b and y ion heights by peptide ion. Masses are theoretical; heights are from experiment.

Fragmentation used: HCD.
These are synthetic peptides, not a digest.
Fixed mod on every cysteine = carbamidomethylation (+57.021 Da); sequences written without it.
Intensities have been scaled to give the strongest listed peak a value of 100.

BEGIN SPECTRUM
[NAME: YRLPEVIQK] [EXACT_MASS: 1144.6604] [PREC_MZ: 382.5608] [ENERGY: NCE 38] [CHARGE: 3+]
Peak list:
138.089	0.34% y2²⁺
147.113	23.14% y1
160.589	0.71% b2²⁺
217.132	1.58% b3²⁺
244.166	6.18% y4²⁺
265.658	0.84% b4²⁺
275.171	17.71% y2
320.172	100.00% b2
330.179	0.57% b5²⁺
357.213	0.65% y6²⁺
388.255	16.00% y3
433.256	69.87% b3
487.324	7.09% y4
530.309	1.49% b4
616.366	1.84% y5
659.351	33.11% b5
713.419	1.80% y6
758.420	1.81% b6
END SPECTRUM

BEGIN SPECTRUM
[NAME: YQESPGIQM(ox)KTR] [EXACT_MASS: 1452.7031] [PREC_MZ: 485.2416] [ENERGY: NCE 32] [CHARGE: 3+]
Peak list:
175.119	5.55% y1
202.634	0.14% y3²⁺
276.167	6.12% y2
292.129	19.86% b2
340.181	1.44% y5²⁺
396.723	3.22% y6²⁺
404.262	6.68% y3
421.172	3.18% b3
425.234	9.77% y7²⁺
473.761	100.00% y8²⁺
508.204	1.22% b4
517.277	24.37% y9²⁺
551.297	8.04% y4
581.798	12.20% y10²⁺
645.827	2.82% y11²⁺
679.356	15.59% y5
792.440	2.45% y6
849.461	6.90% y7
946.514	8.44% y8
1033.546	1.81% y9
END SPECTRUM

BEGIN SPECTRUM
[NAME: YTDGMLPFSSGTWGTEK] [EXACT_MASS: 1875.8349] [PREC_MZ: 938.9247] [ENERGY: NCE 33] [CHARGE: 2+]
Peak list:
147.113	2.16% y1
265.118	6.68% b2
276.155	1.57% y2
377.203	2.84% y3
380.145	3.98% b3
434.225	9.56% y4
437.167	8.14% b4
568.207	7.97% b5
598.783	4.87% y11²⁺
620.304	15.62% y5
655.325	1.42% y12²⁺
681.291	2.91% b6
721.352	4.22% y6
778.373	8.80% y7
865.405	10.86% y8
952.437	18.69% y9
1099.505	8.06% y10
1196.558	100.00% y11
1309.642	14.39% y12
1440.683	1.49% y13
1497.704	1.18% y14
1612.731	1.30% y15
END SPECTRUM

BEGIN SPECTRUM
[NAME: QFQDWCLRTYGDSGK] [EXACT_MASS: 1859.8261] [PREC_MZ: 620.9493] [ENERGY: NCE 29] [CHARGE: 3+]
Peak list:
147.113	27.93% y1
204.134	20.29% y2
276.134	14.73% b2
291.166	65.48% y3
406.193	2.33% y4
442.217	16.25% y8²⁺
463.215	11.77% y5
498.759	20.28% y9²⁺
578.774	70.56% y10²⁺
626.278	6.05% y6
671.814	83.50% y11²⁺
727.326	10.41% y7
728.327	5.23% b11²⁺
729.328	100.00% y12²⁺
785.841	21.09% b12²⁺
793.357	56.25% y13²⁺
857.868	6.47% b14²⁺
866.891	13.09% y14²⁺
1156.542	2.95% y10
END SPECTRUM